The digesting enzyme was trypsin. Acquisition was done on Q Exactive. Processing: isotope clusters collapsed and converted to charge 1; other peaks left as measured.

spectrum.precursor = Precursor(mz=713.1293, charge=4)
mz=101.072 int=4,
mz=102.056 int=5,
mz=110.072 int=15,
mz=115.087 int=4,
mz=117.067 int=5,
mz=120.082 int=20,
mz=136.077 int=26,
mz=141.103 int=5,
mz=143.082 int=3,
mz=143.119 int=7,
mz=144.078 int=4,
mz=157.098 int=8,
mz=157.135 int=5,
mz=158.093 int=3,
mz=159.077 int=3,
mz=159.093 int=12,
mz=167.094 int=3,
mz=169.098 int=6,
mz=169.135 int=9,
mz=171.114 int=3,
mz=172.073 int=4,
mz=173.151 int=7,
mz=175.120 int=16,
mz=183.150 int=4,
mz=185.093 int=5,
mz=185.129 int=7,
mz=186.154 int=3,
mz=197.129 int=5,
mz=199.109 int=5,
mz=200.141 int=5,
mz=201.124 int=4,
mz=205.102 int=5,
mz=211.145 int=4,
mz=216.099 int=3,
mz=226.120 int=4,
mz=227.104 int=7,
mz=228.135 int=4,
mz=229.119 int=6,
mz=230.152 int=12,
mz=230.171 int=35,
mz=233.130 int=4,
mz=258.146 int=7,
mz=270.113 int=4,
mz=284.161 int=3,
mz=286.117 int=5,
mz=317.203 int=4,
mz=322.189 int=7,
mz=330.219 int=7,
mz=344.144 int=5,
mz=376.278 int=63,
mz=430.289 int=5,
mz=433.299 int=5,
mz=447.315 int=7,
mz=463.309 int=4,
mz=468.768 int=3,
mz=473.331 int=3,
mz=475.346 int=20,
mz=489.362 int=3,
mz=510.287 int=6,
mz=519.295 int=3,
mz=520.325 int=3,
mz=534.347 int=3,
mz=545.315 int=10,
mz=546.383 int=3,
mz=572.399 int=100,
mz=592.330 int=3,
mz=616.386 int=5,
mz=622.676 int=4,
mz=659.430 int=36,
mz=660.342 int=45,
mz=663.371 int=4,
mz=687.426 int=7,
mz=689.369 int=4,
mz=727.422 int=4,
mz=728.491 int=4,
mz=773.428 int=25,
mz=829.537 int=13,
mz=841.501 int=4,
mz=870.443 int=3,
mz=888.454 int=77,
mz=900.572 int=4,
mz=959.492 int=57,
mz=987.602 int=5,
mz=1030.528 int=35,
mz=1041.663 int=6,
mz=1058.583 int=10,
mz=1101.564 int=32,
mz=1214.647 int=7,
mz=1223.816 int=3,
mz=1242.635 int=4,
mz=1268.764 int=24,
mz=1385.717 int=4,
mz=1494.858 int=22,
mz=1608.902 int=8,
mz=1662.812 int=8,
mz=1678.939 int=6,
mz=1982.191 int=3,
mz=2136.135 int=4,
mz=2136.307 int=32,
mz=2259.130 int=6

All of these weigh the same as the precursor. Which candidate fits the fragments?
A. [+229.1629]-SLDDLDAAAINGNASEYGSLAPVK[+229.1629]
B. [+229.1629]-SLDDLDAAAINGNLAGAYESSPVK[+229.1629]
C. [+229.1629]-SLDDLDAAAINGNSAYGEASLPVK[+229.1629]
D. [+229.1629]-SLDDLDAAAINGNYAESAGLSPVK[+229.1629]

The peptide is [+229.1629]-SLDDLDAAAINGNYAESAGLSPVK[+229.1629] (D).

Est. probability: 99%
Fragment annotation: 376.28 [y1] | 475.35 [y2] | 572.40 [y3] | 659.43 [y4] | 330.22 [y4^2] | 829.54 [y6] | 900.57 [y7] | 987.60 [y8] | 317.20 [b1] | 430.29 [b2] | 545.32 [b3] | 660.34 [b4] | 773.43 [b5] | 888.45 [b6] | 959.49 [b7] | 1030.53 [b8] | 1101.56 [b9] | 1214.65 [b10] | 1385.72 [b12] | 1662.81 [b14] | 870.44 [b6-H2O] | 115.09 [internal AA-CO] | 143.08 [internal AA] | 143.12 [internal GL-CO] | 144.08 [internal NG-CO] | 157.10 [internal SP-CO] | 157.14 [internal AI-CO] | 159.08 [internal SA] | 169.14 [internal PV-CO] | 171.11 [internal GL] | 172.07 [internal NG] | 185.09 [internal SP] | 185.13 [internal AI] | 197.13 [internal PV] | 200.14 [internal IN-CO] | 201.12 [internal LS] | 216.10 [internal SAG] | 228.14 [internal IN] | 229.12 [internal LD] | 258.15 [internal GLS] | 284.16 [internal SPV] | 286.12 [internal NGN] | 344.14 [internal LDD] | 102.06 [imm. E] | 136.08 [imm. Y] | 230.17 [intact tag]